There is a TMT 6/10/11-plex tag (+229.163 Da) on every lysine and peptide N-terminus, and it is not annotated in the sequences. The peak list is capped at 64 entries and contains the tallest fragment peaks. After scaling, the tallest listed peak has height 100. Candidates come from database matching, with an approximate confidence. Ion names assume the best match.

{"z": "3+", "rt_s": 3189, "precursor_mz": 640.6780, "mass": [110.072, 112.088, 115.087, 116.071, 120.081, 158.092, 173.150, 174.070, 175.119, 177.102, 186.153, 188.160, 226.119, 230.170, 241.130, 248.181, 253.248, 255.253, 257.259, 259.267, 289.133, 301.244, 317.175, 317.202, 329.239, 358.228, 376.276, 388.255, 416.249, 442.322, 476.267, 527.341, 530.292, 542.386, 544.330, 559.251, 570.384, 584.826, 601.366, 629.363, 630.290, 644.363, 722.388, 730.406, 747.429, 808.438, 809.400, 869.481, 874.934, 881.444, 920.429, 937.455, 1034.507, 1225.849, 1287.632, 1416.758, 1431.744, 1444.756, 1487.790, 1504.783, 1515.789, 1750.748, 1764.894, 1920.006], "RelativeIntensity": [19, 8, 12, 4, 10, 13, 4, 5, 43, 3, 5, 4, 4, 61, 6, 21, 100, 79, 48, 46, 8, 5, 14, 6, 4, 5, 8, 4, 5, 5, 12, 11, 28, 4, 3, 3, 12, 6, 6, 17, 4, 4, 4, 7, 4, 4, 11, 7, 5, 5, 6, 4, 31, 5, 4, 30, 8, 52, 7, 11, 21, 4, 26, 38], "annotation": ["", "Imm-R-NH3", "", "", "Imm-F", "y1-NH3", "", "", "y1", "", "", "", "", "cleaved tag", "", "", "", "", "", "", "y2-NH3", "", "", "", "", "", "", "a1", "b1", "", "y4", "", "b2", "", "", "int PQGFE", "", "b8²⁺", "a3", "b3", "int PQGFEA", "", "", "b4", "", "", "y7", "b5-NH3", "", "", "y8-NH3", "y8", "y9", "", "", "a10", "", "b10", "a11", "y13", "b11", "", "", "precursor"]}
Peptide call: WNVTRPQGFEAVMR
Assignment confidence: 99%
Modified residues: only the fixed ones
Matched intensity: 47%
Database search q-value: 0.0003
Protein's organism: Pisum sativum

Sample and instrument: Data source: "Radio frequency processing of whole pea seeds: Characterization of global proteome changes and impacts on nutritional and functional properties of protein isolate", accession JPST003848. The material is from Lathyrus oleraceus subsp. oleraceus. The sample: material: seed protein isolate. Peptides were generated by digestion with trypsin. These spectra were measured on Q Exactive.